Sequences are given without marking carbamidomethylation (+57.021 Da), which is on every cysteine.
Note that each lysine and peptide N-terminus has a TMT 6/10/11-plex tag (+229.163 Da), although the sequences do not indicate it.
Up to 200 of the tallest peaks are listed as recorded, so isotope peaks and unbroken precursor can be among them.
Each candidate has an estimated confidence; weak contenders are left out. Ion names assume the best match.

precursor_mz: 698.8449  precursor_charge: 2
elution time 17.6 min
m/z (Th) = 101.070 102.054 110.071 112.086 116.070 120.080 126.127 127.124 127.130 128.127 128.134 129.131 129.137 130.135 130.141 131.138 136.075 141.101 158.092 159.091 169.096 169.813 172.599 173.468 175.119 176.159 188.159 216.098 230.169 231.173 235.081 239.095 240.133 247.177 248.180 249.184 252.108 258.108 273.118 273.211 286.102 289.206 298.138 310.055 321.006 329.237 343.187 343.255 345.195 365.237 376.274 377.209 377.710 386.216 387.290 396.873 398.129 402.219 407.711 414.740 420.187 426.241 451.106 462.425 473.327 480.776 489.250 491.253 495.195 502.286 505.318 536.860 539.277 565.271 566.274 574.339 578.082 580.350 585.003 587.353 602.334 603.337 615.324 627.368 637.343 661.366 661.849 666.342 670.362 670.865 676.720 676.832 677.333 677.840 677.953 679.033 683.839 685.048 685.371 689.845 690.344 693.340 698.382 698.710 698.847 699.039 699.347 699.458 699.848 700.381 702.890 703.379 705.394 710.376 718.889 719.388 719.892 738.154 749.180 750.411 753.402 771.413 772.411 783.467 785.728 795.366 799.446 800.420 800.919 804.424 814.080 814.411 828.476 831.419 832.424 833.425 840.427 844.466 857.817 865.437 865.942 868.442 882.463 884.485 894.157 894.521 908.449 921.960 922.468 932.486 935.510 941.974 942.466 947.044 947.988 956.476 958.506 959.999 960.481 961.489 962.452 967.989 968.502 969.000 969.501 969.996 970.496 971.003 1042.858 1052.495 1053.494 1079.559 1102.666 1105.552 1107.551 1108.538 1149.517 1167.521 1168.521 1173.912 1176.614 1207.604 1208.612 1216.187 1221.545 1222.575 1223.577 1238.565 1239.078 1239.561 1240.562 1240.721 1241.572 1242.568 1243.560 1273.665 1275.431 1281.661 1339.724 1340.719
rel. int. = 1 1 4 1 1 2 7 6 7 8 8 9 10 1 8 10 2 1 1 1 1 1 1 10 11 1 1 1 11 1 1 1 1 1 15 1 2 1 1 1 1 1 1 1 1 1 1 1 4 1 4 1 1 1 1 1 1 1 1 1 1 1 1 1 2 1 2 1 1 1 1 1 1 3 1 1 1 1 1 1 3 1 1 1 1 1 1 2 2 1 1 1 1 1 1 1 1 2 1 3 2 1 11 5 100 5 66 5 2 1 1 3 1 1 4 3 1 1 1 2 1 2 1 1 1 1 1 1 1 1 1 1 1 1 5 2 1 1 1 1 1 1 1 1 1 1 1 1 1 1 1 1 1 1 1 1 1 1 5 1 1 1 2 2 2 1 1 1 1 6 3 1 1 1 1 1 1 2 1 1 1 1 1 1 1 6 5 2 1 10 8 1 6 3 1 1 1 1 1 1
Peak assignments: 175.12 is y_1, 565.27 is y_4, 795.37 is y_6, 908.45 is y_7, 1052.50 is y_9, 345.20 is b_1, 402.22 is b_2, 489.25 is b_3, 602.33 is b_4, 703.38 is b_5, 832.42 is b_6, 960.48 is b_7, 1107.55 is b_8, 1222.58 is b_9, 158.09 is y_1-NH3, 273.12 is y_2-NH3, 420.19 is y_3-NH3, 685.37 is b_5-H2O, 814.41 is b_6-H2O, 574.34 is a_4, 804.42 is a_6, 932.49 is a_7, 1079.56 is a_8, 689.85 is precursor-H2O²⁺, 698.85 is precursor²⁺, 101.07 is imm Q, 102.05 is imm E, 112.09 is imm R-NH3, 120.08 is imm F, 230.17 is cleaved tag, 126.13 is tag reporter, 127.12 is tag reporter, 127.13 is tag reporter, 128.13 is tag reporter, 128.13 is tag reporter, 129.13 is tag reporter, 129.14 is tag reporter, 130.14 is tag reporter, 130.14 is tag reporter, 131.14 is tag reporter, 231.17 is cleaved tag iso1, 566.27 is y_4 iso1, 603.34 is b_4 iso1, 690.34 is precursor-H2O²⁺ iso1, 699.35 is precursor²⁺ iso1, 699.85 is precursor²⁺ iso2, 833.43 is b_6 iso1, 961.49 is b_7 iso1, 1053.49 is y_9 iso1, 1223.58 is b_9 iso1
Best hit: DGSLTEQFDR (very strong, 99%)
Modifications: only the fixed ones | Elemental formula: C56[13C]4H94N15[15N]O22 | Matched intensity: 61% | Cleavages seen: 9 of 9 | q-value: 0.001 | From protein: Glucoamylase (CTHT_0002240, G0RZA2) | Protein positions: 466-475 | Precursor neutral mass: 1395.675 Da | Specificity: one end was not made by the enzyme

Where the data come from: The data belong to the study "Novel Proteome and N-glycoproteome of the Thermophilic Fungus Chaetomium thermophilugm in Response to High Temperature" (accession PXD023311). The sample was taken from Thermochaetoides thermophila. Sample details: strain: CGMCC 3.17990; material: mycelium; medium: CCM medium; time: 3 days growth; temperature: 30, 50 and 55 °C mixed in one TMT set; fraction: 1. Peptides were produced with trypsin as the protease. The mass spectrometer used was Q Exactive Plus, with HCD as the fragmentation method.